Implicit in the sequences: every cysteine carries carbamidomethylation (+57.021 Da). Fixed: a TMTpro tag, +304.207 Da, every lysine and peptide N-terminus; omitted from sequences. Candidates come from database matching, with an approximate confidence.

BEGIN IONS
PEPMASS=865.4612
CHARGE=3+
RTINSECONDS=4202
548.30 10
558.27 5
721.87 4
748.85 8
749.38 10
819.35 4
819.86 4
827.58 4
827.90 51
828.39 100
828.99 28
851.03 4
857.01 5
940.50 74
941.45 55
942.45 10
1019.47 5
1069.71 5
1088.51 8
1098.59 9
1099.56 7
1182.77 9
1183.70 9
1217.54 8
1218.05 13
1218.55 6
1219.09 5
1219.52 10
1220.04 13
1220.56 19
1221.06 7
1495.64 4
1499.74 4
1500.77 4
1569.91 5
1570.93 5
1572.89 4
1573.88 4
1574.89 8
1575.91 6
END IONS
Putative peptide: DTLHLVDTSRPDPWVPSAGAR [high, 90%]
Modified residues: only the fixed ones | Chemical formula: C108[13C]7H181N31[15N]2O35 | Precursor mass error: +1.7 ppm | Intensity explained: 49% | Bond coverage: 5 of 20 | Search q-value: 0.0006 | Measured neutral mass: 2593.362 Da | Stretches of unproven order: T2-D7, T8-R10, P11-D12, P13-V15, P16-R21
Identified fragments: y6 at 558.27, b10^2 at 721.87, y14^2 at 749.38, b12^2 at 828.39, y9 at 940.50, y9 iso1 at 941.45, y20^2 at 1088.51, b7 at 1098.59, b7 iso1 at 1099.56

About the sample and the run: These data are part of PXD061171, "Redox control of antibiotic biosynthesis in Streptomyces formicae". Taxon: Streptomyces formicae. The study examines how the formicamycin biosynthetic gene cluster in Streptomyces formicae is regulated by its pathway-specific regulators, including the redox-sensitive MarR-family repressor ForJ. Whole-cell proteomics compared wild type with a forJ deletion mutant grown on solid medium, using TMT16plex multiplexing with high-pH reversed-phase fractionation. The sample: material: whole-cell biomass; medium: SFM agar; time: 5 days growth. The digestion used trypsin. Fragment spectra were generated by CID and measured on Orbitrap Eclipse. Fragments were measured at unit resolution, so match them within 0.5 m/z.